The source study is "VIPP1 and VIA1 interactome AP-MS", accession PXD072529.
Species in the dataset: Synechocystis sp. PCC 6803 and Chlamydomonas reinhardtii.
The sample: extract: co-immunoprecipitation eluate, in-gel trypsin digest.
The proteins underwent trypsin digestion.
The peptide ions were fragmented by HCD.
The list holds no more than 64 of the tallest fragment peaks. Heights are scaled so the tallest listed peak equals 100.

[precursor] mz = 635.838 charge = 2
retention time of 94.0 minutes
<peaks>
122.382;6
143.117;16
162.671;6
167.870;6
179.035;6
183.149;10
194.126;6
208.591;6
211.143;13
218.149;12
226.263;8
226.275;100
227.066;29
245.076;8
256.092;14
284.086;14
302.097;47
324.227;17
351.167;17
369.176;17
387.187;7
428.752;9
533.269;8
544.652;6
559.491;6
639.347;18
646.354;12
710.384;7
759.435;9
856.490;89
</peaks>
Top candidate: EDGIPILWEAK [0.99]
Elemental formula: C59H91N13O18; Matched intensity: 57%; Precursor neutral mass: 1269.661 Da
Peak annotations:
<peaks>
122.382;6 "unknown"
143.117;16 "unknown"
162.671;6 "unknown"
167.870;6 "unknown"
179.035;6 "unknown"
183.149;10 "int. IP-28"
194.126;6 "unknown"
208.591;6 "unknown"
211.143;13 "int. IP"
218.149;12 "y2"
226.263;8 "unknown"
226.275;100 "unknown"
227.066;29 "b2-18"
245.076;8 "b2"
256.092;14 "unknown"
284.086;14 "b3-18"
302.097;47 "b3"
324.227;17 "int. IPI"
351.167;17 "unknown"
369.176;17 "unknown"
387.187;7 "unknown"
428.752;9 "y7^2"
533.269;8 "y4"
544.652;6 "unknown"
559.491;6 "unknown"
639.347;18 "int. PILWE"
646.354;12 "y5"
710.384;7 "int. PILWEA"
759.435;9 "y6"
856.490;89 "y7"
</peaks>